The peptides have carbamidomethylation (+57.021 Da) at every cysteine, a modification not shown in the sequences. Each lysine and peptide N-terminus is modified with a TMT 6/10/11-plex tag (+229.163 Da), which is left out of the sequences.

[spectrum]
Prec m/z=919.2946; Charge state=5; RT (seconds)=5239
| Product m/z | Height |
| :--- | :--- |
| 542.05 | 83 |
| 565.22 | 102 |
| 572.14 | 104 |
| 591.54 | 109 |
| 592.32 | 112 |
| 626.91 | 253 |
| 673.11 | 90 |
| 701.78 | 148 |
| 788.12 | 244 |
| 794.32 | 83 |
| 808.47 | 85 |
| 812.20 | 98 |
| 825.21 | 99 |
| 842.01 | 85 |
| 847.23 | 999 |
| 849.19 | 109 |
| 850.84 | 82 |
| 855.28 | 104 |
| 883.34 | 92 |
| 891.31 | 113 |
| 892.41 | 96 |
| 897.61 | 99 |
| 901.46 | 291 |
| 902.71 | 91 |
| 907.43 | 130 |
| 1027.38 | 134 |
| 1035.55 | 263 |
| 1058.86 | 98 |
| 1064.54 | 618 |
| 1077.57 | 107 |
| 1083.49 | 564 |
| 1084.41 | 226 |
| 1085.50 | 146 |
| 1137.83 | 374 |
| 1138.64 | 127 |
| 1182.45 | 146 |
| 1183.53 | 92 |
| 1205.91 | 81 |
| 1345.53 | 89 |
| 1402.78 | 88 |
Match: YYPTAEEVYGPEVETIVQEEDTQPLTEPIIKPVK
Conf.: 0.90
Modifications: only the fixed ones
Elemental formula: C202[13C]12H334N41[15N]3O66
Error: -1.7 ppm
Explained intensity: 41%
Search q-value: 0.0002
Observed mass: 4591.437 Da
Annotated peaks: {"572.14": "y3", "626.91": "y7^2", "808.47": "y17^3", "825.21": "b5", "847.23": "y11^2", "1064.54": "y24^3", "1137.83": "y26^3 or y6-H2O", "1182.45": "b8", "1183.53": "b8+i", "1345.53": "b9"}

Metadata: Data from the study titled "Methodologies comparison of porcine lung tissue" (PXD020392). Sampled organism(s): Sus scrofa domesticus. The sample: material: lung tissue; tmt mix: control and hydrogen sulfide inhalation lung samples; fraction: fraction 4. The proteins were cleaved with trypsin. Fragment spectra were generated by CID and measured on Orbitrap Fusion Lumos. MS2 resolution: low (0.5 m/z tolerance).